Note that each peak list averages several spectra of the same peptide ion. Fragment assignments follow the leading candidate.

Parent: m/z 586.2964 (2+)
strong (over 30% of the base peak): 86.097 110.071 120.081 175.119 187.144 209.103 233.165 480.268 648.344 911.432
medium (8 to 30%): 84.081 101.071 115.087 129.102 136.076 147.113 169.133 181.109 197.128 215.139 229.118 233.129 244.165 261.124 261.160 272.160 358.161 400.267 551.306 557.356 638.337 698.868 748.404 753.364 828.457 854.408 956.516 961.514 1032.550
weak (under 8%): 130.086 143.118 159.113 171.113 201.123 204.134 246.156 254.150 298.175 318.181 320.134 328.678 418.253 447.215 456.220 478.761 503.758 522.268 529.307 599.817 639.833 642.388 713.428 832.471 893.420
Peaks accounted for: 86.097 -> immonium L/I | 110.071 -> immonium H | 120.081 -> immonium F | 143.118 -> internal LG-CO | 171.113 -> internal LG | 175.119 -> y1 | 181.109 -> internal HA-CO | 209.103 -> internal HA | 233.165 -> a2 | 246.156 -> y2 | 254.150 -> internal LGT-H2O | 261.160 -> b2 | 272.160 -> internal LGT | 318.181 -> b3 | 447.215 -> y9-H2O^2 | 456.220 -> y9^2 | 480.268 -> y4 | 503.758 -> y10-H2O^2 | 551.306 -> y5 | 638.337 -> y6 | 753.364 -> y7 | 854.408 -> y8 | 893.420 -> y9-H2O | 911.432 -> y9
Likeliest peptide: FLGTDSAPHAR (very high, 99%)
Chemical formula: C51H78N16O16; Calculated mass: 1170.5782 Da; Intensity explained: 57%; Backbone bonds with an ion: 8 of 10; Source protein: Dihydroorotase (pyrC, P05020); Species: Escherichia coli

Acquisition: Sample species: Escherichia coli. MS/MS fragmentation: HCD.